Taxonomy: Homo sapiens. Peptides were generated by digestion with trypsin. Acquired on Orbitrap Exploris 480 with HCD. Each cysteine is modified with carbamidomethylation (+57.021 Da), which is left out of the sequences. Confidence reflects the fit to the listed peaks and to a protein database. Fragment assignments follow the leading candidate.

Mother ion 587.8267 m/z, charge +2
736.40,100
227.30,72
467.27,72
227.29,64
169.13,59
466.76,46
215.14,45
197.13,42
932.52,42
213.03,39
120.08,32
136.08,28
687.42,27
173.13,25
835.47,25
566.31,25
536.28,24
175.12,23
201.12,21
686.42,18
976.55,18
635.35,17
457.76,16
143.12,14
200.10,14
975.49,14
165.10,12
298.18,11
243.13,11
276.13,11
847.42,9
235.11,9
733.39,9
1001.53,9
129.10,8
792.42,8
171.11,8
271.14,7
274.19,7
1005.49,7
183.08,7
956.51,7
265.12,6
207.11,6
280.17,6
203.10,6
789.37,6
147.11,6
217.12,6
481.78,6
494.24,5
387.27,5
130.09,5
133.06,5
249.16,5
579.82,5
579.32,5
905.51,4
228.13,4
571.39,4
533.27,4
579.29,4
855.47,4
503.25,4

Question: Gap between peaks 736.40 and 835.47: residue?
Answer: The spacing of 99.07 matches valine (V), whose residue mass is 99.07.

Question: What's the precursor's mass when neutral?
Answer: The value is 1173.639 Da, the product of (m/z − 1.00728) and 2.

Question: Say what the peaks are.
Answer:
136.08,immonium Y
215.14,a2
217.12,y2
243.13,b2
280.17,PVT-H2O internal
298.18,PVT internal
457.76,y8-H2O^2
466.76,y8^2
536.28,y4
579.32,precursor-NH3^2
579.82,precursor-NH3^2 isotope
635.35,y5
736.40,y6
835.47,y7
932.52,y8

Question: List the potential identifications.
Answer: EIPVTVYRPT - 0.99